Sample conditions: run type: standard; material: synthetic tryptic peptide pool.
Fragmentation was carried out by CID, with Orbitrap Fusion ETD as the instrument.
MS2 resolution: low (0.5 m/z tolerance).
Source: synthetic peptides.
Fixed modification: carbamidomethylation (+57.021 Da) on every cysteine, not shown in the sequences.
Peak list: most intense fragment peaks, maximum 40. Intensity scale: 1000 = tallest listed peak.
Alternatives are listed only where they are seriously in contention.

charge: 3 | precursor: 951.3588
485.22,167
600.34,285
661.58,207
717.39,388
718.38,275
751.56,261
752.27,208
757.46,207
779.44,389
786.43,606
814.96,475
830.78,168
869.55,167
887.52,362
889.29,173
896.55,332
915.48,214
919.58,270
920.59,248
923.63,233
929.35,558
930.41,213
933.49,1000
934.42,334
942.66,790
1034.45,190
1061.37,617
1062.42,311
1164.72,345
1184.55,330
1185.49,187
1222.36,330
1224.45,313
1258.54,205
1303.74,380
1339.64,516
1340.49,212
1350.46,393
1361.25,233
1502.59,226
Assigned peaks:
* 485.22 = y3 +FYR
* 600.34 = y4 +D
* 786.43 = y6 +GE
* 1061.37 = y8 +DC
* 1224.45 = y9 +Y
* 1502.59 = y11 +YD
* 751.56 = y11^2
* 1164.72 = y17^2
* 1222.36 = y18^2 +D
* 1303.74 = y19^2 +Y
* 869.55 = y19^3
* 1361.25 = y20^2 +D
* 1350.46 = b10
* 757.46 = b11^2 +Y
* 814.96 = b12^2 +D
* 896.55 = b13^2 +Y
* 1184.55 = b18^2
* 887.52 = b13-18^2
* 1339.64 = b20^2 or y10
Plausible peptides:
  MDYDSYQHYFYDYDCGEDFYR (confident)
Calculated mass: 2851.0479 Da | Matched intensity: 49% | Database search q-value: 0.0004 | Neutral mass: 2851.055 Da